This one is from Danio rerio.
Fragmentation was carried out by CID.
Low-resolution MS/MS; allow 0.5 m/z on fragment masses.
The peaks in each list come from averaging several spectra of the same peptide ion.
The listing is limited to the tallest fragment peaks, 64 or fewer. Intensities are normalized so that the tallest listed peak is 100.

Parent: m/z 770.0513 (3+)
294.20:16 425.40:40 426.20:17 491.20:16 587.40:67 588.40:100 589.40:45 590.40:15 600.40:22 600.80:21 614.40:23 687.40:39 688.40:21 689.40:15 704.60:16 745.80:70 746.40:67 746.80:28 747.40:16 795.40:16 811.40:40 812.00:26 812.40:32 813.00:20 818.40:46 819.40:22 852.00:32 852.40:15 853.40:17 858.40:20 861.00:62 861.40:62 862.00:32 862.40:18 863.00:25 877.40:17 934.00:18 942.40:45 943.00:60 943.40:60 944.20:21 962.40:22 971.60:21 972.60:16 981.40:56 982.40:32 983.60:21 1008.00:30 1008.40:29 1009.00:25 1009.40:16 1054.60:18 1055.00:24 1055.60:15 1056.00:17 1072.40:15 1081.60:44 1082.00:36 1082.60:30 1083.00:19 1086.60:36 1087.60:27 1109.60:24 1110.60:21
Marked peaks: 294.20 (y2) | 425.40 (y3) | 588.40 (y4) | 687.40 (y5) | 818.40 (y6) | 981.40 (y7) | 1109.60 (y8) | 962.40 (y15(2+)) | 1055.00 (y17(2+)) | 614.40 (b6) | 858.40 (b8) | 971.60 (b9) | 1086.60 (b10) | 600.40 (b11(2+)) | 745.80 (b13(2+)) | 811.40 (b14(2+)) | 861.40 (b15(2+)) | 942.40 (b16(2+)) | 1008.00 (b17(2+)) | 1081.60 (b18(2+)) | 852.00 (b15-18(2+)) | 589.40 (y4 isotope) | 688.40 (y5 isotope) | 819.40 (y6 isotope) | 972.60 (b9 isotope) | 982.40 (y7 isotope) | 1087.60 (b10 isotope) | 1110.60 (y8 isotope)
Plausible peptides:
1. VTAINDPFIDLQYMVYMFK [99%]
PTMs: none; Molecular formula: C109H162N22O29S2; Monoisotopic mass: 2307.1319 Da; Intensity explained: 51%; Bond coverage: 14 of 18; Protein match: Glyceraldehyde-3-phosphate dehydrogenase 2 (gapdh-2, Q5MJ86); Location: 29-47